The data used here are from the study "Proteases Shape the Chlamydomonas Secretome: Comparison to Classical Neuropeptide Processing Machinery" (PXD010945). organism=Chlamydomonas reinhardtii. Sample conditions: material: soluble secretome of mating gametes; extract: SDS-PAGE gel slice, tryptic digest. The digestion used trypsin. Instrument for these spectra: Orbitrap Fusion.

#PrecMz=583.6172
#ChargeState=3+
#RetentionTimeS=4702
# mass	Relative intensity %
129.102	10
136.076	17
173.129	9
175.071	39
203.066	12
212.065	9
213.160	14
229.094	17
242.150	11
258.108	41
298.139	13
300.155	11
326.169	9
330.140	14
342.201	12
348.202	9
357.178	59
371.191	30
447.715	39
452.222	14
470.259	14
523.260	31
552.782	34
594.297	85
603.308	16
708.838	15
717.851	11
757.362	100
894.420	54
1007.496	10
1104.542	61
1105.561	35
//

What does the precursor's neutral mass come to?
1747.830 Da, from (m/z − 1.00728) × 3.

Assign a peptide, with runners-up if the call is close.
DSLNNTPLHYAAGYGR
P(correct): 99%

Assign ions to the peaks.
y7 (757.362), y6 (594.297), y10 (1104.542), y8 (894.420), a2 (175.071), y8(2+) (447.715), y10(2+) (552.782), y5 (523.260), Imm-Y (136.076), internal NN (229.094), y11(2+) (603.308), y13-17(2+) (708.838), y4 (452.222), internal NNT (330.140), b3-18 (298.139), b2 (203.066), y9 (1007.496), internal PLH (348.202)

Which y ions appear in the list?
y4, y5, y6, y7, y8, y9, y10 and y11.

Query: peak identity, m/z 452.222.
m/z: 452.222 | Ion: y4 | Description: the last 4 residues (GYGR), charge 1+